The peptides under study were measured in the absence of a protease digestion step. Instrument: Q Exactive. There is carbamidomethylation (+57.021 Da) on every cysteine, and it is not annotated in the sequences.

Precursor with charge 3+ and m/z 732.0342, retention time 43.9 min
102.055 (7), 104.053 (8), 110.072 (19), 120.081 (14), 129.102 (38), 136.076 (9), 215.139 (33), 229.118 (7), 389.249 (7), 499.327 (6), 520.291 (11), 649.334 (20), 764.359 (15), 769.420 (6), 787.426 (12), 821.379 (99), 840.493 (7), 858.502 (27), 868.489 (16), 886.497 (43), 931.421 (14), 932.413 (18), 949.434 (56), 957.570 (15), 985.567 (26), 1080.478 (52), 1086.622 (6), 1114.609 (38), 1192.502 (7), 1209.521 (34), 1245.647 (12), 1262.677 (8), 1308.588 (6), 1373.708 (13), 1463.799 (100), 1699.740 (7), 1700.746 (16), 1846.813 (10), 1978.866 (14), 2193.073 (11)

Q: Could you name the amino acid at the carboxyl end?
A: Leucine or isoleucine, L/I.

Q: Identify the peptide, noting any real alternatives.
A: [+42.0106]-SKKISGGSVVEMQGDEMTRI
Match confidence: fairly confident, 90%
Next best: SKK[+42.0106]ISGGSVVEMQGDEMTRI [doubtful, 5%]; SK[+42.0106]KISGGSVVEMQGDEMTRI [doubtful, 5%]
These differ only in where the modification sits.

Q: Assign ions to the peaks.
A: y3 +TRI = 389.249, y4 +M = 520.291, y5 +E = 649.334, y6 +D = 764.359, y7 +G = 821.379, y8 +Q = 949.434, y9 +M = 1080.478, y10 +E = 1209.521, y11 +V = 1308.588, b4 = 499.327, b8 = 787.426, b9 +V = 886.497, b10 +V = 985.567, b11 +E = 1114.609, b12 +M = 1245.647, b13 +Q = 1373.708, y8-H2O = 931.421, y8-NH3 = 932.413, y10-NH3 = 1192.502, b8-H2O = 769.420, b9-H2O = 868.489, a1 = 102.055, a9 = 858.502, a10 = 957.570, internal VE = 229.118, immonium M = 104.053

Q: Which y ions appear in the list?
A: y3, y4, y5, y6, y7, y8, y9, y10 and y11.

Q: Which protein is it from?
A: Isocitrate dehydrogenase [NADP] cytoplasmic (IDH1, O75874), residues 2 to 21.

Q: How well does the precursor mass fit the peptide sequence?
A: That is an error of +1.7 ppm, since the calculated m/z is 732.0329.